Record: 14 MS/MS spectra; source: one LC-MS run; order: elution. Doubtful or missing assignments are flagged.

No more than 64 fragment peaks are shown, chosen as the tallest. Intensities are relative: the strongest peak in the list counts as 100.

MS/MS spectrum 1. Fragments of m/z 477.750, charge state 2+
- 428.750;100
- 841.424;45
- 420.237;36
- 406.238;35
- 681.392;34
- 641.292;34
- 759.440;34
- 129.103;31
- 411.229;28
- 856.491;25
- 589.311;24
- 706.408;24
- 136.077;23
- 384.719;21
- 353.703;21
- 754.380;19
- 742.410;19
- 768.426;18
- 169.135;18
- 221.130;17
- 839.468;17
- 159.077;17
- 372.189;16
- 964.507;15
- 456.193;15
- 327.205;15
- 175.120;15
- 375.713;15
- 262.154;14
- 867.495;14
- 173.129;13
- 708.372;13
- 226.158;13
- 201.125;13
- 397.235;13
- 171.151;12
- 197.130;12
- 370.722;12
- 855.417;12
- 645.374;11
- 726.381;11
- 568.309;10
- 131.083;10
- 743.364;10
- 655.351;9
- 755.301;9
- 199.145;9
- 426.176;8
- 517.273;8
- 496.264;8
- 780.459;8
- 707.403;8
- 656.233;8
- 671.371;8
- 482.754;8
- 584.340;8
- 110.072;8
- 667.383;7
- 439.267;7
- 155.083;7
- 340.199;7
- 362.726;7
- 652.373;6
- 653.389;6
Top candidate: VTIYTDSR - leaning, 80% or another sequence or form - doubtful, 20%
Peak assignments: 136.08: imm Y | 173.13: a2 | 175.12: y1 | 201.13: b2 | 262.15: y2 | 641.29: y5 | 754.38: y6 | 855.42: y7

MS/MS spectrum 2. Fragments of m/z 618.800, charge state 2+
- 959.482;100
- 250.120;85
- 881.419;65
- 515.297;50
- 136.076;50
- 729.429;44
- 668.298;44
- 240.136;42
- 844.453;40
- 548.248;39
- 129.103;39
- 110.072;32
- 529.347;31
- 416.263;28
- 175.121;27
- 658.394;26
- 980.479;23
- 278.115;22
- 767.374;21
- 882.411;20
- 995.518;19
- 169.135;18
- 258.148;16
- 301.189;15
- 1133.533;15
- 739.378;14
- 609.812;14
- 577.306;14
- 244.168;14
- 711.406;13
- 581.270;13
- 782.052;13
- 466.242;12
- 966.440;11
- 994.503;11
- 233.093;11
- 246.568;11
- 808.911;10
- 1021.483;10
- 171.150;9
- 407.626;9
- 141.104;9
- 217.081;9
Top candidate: NYDDAELAK(ac)R - confident, 99%
PTMs: acetylation on K9 | Molecular formula: C52H81N15O20 | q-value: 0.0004 | Order taken from the database: N1-Y2, A8-K9
Peak assignments: 136.08: imm Y | 175.12: y1 | 250.12: a2 | 278.12: b2 | 416.26: y3 | 529.35: y4 | 658.39: y5 | 729.43: y6 | 844.45: y7 | 959.48: y8
Probable co-eluting peptide: GTVVNVSDGYAR/2 at m/z 619.32, with 258.15: b3 | 466.24: y4 | 581.27: y5 | 668.30: y6 | 767.37: y7 | 881.42: y8 | 980.48: y9

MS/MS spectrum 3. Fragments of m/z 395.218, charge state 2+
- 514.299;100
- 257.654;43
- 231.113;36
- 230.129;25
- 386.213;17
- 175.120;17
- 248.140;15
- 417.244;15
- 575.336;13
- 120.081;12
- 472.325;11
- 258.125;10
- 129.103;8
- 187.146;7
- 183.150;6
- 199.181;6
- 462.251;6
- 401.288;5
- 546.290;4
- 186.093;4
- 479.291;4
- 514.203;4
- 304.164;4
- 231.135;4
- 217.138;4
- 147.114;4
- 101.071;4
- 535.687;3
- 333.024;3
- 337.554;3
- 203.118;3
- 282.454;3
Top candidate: none found

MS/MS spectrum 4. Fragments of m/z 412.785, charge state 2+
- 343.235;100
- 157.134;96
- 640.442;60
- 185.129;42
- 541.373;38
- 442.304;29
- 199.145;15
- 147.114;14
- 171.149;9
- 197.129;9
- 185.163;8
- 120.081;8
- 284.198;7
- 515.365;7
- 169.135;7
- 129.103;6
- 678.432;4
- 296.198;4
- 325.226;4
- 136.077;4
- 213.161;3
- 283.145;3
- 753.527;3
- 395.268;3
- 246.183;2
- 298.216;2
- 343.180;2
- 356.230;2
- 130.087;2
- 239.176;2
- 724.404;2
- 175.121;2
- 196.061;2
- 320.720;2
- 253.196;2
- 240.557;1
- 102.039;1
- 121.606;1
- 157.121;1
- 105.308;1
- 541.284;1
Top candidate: LVAVVPVK - fairly confident, 95%
PTMs: none | Molecular formula: C40H73N9O9 | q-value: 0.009 | Source protein: Glycosyl transferase family 2 (SAMN02745219_03238, A0A1M6LTH7) | Order taken from the database: L1-V2
Peak assignments: 129.10: y1-H2O | 130.09: y1-NH3 | 147.11: y1 | 185.16: a2 | 213.16: b2 | 246.18: y2 | 284.20: b3 | 296.20: internal VVP | 325.23: y3-H2O | 343.24: y3 | 395.27: internal VVPV | 442.30: y4 | 541.37: y5

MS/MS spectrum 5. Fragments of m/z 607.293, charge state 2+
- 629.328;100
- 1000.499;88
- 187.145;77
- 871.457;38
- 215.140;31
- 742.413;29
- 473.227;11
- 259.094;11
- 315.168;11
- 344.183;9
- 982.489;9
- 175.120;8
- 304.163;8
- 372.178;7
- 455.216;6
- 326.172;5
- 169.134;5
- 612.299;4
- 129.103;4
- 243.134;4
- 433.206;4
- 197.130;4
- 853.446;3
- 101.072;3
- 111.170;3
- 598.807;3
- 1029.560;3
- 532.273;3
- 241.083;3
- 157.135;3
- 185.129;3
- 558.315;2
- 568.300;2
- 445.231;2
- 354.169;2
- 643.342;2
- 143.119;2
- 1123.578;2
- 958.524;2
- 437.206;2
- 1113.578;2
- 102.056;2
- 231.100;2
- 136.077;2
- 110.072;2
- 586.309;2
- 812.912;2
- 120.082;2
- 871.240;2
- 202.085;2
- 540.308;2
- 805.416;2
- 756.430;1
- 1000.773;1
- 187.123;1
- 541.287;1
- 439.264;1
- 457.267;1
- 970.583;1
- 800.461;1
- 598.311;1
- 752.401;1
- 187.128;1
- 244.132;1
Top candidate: no confident match
Several fragments fit a peptide of similar m/z: TLEELPVEER/2 at m/z 607.82, with 175.12: y1 | 215.14: b2 | 304.16: y2 | 344.18: b3 | 433.21: y3 | 473.23: b4 | 532.27: y4 | 586.31: b5 | 629.33: y5 | 742.41: y6 | 871.46: y7 | 1000.50: y8 | 1113.58: y9

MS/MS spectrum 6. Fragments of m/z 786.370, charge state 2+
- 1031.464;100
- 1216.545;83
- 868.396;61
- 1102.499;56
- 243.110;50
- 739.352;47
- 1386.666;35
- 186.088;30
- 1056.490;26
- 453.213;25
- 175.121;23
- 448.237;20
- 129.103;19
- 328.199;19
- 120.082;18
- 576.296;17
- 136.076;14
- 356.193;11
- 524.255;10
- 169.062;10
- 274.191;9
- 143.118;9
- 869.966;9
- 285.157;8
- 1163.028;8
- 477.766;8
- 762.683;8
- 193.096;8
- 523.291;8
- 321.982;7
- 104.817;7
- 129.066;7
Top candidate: no confident match

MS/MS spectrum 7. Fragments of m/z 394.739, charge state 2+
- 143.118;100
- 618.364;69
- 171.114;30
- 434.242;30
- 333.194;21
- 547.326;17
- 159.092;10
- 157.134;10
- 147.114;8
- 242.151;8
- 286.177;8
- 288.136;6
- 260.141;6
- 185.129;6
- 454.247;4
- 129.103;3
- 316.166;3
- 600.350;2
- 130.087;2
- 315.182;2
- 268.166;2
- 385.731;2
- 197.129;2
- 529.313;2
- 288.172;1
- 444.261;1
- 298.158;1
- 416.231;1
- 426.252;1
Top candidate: GLAITWK - fairly confident, 90%
PTMs: none | Molecular formula: C38H61N9O9 | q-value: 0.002 | Order taken from the database: G1-L2
Peak assignments: 129.10: y1-H2O | 130.09: y1-NH3 | 143.12: a2 | 147.11: y1 | 157.13: internal LA-CO | 159.09: imm W | 171.11: b2 | 185.13: internal LA | 242.15: b3 | 260.14: internal TW-CO | 268.17: internal AIT-H2O | 286.18: internal AIT | 288.14: internal TW | 315.18: y2-H2O | 316.17: y2-NH3 | 333.19: y2 | 385.73: precursor-H2O^2 | 416.23: y3-H2O | 434.24: y3 | 529.31: y4-H2O | 547.33: y4 | 600.35: y5-H2O | 618.36: y5

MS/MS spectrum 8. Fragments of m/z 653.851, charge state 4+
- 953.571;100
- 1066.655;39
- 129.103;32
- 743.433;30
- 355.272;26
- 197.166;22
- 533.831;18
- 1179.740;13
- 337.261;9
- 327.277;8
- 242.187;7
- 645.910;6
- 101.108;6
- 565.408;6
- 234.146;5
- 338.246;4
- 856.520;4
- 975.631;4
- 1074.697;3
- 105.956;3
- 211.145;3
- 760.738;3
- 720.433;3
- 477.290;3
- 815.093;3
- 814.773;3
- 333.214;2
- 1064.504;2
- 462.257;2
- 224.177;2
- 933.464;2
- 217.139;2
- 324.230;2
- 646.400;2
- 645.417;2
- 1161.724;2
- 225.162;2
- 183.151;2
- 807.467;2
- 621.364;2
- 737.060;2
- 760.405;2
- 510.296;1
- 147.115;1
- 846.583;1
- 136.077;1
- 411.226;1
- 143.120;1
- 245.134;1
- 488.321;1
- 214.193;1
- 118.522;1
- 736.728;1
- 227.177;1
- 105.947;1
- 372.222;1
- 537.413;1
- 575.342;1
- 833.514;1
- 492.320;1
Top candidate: none found
Several fragments fit a peptide of similar m/z: KILPIPAIEVSK/2 at m/z 654.42, with 147.12: y1 | 234.15: y2 | 242.19: b2 | 333.21: y3 | 355.27: b3 | 462.26: y4 | 565.41: b5 | 575.34: y5 | 743.43: y7 | 846.58: b8 | 856.52: y8 | 953.57: y9 | 1066.66: y10 | 1074.70: b10 | 1161.72: b11 | 1179.74: y11

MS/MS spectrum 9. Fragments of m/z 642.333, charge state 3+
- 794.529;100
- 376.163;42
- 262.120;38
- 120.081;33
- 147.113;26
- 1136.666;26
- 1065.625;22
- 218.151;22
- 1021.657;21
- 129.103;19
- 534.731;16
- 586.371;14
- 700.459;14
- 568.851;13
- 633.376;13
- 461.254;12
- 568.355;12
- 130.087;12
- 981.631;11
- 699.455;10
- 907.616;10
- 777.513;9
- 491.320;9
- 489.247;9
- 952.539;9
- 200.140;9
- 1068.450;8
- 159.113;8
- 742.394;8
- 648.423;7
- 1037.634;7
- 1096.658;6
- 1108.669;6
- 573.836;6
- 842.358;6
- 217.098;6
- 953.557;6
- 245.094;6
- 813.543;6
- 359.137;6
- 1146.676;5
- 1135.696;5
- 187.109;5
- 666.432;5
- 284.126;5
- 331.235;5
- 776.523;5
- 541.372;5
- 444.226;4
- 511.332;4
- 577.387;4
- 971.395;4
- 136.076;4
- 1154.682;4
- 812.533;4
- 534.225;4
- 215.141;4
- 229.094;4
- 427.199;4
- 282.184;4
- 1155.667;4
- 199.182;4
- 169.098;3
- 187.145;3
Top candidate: no confident match

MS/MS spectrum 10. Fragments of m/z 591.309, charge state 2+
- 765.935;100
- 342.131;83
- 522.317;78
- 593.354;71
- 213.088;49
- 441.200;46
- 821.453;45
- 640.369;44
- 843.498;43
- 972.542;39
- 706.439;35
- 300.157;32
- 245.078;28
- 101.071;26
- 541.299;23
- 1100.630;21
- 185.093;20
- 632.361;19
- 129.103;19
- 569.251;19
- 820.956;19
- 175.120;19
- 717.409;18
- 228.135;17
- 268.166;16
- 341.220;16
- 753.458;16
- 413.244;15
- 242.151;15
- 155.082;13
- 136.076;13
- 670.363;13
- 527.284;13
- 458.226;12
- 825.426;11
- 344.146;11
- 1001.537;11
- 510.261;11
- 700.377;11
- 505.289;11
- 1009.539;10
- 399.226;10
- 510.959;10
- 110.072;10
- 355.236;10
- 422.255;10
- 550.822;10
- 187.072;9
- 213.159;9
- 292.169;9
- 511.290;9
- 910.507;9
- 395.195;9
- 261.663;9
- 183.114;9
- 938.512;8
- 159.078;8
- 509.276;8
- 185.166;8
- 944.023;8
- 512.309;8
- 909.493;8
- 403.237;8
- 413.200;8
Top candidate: unidentified

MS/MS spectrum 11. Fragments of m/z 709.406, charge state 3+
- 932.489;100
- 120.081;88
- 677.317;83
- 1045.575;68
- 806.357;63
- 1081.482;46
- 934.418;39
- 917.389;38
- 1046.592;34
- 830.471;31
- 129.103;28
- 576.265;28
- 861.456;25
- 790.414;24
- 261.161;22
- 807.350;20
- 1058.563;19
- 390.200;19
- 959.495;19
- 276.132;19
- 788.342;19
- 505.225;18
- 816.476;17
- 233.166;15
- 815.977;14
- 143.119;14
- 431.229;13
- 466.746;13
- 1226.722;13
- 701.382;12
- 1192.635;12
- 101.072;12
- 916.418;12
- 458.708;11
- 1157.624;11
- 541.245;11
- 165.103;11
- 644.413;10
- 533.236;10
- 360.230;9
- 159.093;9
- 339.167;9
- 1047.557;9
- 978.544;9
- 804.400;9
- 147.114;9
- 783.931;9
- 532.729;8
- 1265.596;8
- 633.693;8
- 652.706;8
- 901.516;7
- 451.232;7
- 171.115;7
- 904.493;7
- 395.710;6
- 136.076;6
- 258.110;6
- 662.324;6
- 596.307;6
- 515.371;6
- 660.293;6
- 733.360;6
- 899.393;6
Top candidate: no reliable match
Several fragments fit a peptide of similar m/z: KAGYEQIAAIFQETADNEK/3 at m/z 709.36, with 147.11: y1 | 390.20: y3 | 505.23: y4 | 576.27: y5 | 790.41: b7 | 806.36: y7 | 932.49: b9 | 1081.48: y9 | 1192.64: b11 | 1265.60: y11

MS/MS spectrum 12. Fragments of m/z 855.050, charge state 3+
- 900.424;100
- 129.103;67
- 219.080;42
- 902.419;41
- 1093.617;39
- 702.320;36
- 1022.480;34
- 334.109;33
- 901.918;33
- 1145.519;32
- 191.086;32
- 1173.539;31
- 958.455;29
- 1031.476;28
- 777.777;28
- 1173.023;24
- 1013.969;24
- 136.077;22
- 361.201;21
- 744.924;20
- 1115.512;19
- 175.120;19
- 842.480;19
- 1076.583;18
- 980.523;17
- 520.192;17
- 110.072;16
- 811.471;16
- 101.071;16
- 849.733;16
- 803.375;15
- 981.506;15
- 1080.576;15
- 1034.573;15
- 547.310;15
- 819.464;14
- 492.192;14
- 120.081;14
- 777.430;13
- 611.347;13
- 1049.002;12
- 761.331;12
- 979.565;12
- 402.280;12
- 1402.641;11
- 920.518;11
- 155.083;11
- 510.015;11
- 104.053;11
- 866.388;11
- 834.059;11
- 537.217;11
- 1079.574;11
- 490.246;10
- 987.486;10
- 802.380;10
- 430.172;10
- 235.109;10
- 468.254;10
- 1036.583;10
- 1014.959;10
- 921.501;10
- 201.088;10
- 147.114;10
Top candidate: M(ox)ADWQIAEEAEK(ac)NM(ox)PTPGEWR - fairly confident, 90%
PTMs: oxidation on M1, acetylation on K12 and oxidation on M14 | Molecular formula: C110H163N29O38S2 | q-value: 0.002 | Source protein: Formate--tetrahydrofolate ligase (fhs, A0A1M6DXT7) | Order taken from the database: M1-A2, E8-A10, E11-G18
Peak assignments: 101.07: imm Q | 104.05: imm M | 155.08: b2-CH4SO | 175.12: y1 | 191.09: a2 | 219.08: b2 | 334.11: b3 | 361.20: y2 | 430.17: internal DWQ | 490.25: y3 | 492.19: a4 | 520.19: b4 | 761.33: b6 | 866.39: y14^2 | 901.92: y15^2 | 902.42: y15^2 M+1 | 958.46: y16^2 | 1013.97: y17-NH3^2 | 1022.48: y17^2 | 1115.51: y18^2 | 1173.02: y19^2 | 1402.64: y11

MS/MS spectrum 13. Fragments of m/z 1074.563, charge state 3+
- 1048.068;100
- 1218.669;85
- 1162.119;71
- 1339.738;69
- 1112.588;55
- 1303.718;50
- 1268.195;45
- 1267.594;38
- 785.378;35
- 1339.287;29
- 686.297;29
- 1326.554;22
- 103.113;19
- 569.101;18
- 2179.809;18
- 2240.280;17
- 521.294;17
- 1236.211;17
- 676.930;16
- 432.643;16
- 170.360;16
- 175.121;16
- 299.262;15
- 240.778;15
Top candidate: no reliable match

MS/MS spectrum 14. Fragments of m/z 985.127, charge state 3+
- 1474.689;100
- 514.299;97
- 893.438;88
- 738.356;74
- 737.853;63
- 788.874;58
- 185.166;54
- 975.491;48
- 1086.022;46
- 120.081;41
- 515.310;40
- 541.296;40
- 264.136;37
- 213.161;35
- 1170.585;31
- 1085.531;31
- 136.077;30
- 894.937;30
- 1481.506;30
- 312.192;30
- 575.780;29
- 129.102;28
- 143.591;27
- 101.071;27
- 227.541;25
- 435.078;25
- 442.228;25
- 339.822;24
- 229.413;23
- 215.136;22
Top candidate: no reliable match

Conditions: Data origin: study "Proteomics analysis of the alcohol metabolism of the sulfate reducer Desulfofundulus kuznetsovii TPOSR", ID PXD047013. Species: Desulfofundulus sp. TPOSR. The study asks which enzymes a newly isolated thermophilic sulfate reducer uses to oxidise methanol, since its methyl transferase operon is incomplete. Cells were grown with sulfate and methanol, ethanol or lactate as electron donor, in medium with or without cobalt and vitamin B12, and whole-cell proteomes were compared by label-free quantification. The sample: strain: TPOSR (DSM 110707); genome: GCF_011393055.1; material: cells; treatment: lactate (20 mM) as electron donor; time: mid-exponential phase. Enzyme: trypsin. The fragmentation method was HCD, and the measurements were made on Orbitrap Exploris 480.